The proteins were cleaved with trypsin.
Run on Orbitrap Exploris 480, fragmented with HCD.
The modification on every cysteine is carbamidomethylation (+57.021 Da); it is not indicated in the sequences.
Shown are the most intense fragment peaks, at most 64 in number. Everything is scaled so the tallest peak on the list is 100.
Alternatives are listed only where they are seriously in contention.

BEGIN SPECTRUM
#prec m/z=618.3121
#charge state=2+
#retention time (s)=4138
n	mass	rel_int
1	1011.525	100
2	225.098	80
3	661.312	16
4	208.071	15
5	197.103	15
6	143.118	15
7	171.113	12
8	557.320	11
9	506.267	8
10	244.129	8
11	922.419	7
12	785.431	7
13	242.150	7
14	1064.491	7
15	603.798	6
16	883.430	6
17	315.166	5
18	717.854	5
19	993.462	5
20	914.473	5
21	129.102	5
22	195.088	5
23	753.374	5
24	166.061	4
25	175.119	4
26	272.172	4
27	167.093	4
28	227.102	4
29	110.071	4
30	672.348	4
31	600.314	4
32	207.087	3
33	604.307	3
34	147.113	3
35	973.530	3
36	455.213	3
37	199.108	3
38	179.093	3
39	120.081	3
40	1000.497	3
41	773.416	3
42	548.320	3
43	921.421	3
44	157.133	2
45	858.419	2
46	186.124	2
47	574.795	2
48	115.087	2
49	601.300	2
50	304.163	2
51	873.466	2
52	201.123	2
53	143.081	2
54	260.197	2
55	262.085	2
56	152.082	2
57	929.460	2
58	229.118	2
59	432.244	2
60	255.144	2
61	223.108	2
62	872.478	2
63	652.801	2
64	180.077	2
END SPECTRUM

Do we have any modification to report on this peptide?
Nope.

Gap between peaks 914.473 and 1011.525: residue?
They sit 97.052 apart, and that matches proline (P) (residue mass 97.053).

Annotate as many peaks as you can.
175.119  y1
272.172  y2
557.320  y4
672.348  y5
785.431  y6
914.473  y7
1011.525  y8
506.267  y8(2+)
574.795  y9(2+)
225.098  b2
255.144  y2-NH3
207.087  b2-H2O
197.103  a2
199.108  internal PE-CO
201.123  internal LD-CO
227.102  internal PE
229.118  internal LD
455.213  internal PELD
110.071  imm(H)

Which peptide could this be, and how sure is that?
SHPELDWVPR, 0.99

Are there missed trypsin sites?
The peptide contains none.